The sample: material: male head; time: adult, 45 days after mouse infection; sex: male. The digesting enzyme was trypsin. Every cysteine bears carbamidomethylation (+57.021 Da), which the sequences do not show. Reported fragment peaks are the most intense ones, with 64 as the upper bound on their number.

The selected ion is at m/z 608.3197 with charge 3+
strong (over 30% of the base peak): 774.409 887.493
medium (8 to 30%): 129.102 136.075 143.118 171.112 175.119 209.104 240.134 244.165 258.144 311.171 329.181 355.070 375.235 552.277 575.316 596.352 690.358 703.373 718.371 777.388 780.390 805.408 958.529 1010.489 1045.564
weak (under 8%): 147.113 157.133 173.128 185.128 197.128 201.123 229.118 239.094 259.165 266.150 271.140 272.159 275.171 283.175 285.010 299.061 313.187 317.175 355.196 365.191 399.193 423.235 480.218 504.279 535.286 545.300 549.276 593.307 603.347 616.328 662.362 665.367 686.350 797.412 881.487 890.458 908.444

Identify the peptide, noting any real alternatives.
SPLNHIDLQGNVYQPK
Match probability: 0.99

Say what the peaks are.
* 129.102 = y1-H2O
* 136.075 = imm. Y
* 147.113 = y1
* 244.165 = y2
* 355.196 = y3-NH3
* 535.286 = y4
* 549.276 = b5
* 662.362 = b6
* 777.388 = b7
Further peaks fit a co-eluting peptide: GLSAIAQAESLR, charge 2, m/z 608.34; its peaks: b2 171.112, y1 175.119, b3 258.144, b4 329.181, y3 375.235, y4 504.279, y5 575.316, y6 703.373, y7 774.409, y8 887.493, y9 958.529, y10 1045.564